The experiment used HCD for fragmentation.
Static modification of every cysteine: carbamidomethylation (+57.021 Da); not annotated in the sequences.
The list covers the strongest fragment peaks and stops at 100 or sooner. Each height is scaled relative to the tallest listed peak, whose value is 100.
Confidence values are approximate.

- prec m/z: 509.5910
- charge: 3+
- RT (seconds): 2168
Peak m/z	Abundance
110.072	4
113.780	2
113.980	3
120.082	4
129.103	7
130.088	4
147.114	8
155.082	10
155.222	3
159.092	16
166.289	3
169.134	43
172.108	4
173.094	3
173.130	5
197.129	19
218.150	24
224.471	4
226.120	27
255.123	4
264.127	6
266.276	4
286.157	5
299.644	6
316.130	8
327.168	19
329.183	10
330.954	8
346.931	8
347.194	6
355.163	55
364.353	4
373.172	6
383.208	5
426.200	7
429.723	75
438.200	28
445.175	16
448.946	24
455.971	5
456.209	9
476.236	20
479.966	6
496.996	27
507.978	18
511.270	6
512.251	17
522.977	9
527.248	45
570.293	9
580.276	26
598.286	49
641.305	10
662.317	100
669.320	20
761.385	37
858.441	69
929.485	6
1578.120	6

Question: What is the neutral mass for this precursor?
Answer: Evaluating 3 × (m/z − 1.00728) gives 1525.751 Da.

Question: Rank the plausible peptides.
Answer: PGAETAAAPVWEEAK
Estimated probability: 99%

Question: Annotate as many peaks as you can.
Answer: 129.103 -> y1-H2O, 130.088 -> y1-NH3, 147.114 -> y1, 155.082 -> b2, 159.092 -> W immonium, 169.134 -> int(PV-CO), 173.094 -> int(TA), 197.129 -> int(PV), 218.150 -> y2, 226.120 -> b3, 286.157 -> int(VW), 316.130 -> int(WE), 327.168 -> a4, 329.183 -> y3-H2O, 347.194 -> y3, 355.163 -> b4, 373.172 -> int(AETA), 383.208 -> int(PVW), 429.723 -> y7++, 438.200 -> b5-H2O, 445.175 -> int(WEE), 456.209 -> b5, 476.236 -> y4, 512.251 -> int(PVWE), 527.248 -> b6, 570.293 -> a7, 580.276 -> b7-H2O, 598.286 -> b7, 662.317 -> y5, 669.320 -> b8, 761.385 -> y6, 858.441 -> y7, 929.485 -> y8

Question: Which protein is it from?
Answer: Cytosolic 5'-nucleotidase 1A (NT5C1A, Q9BXI3), residues 17 to 31.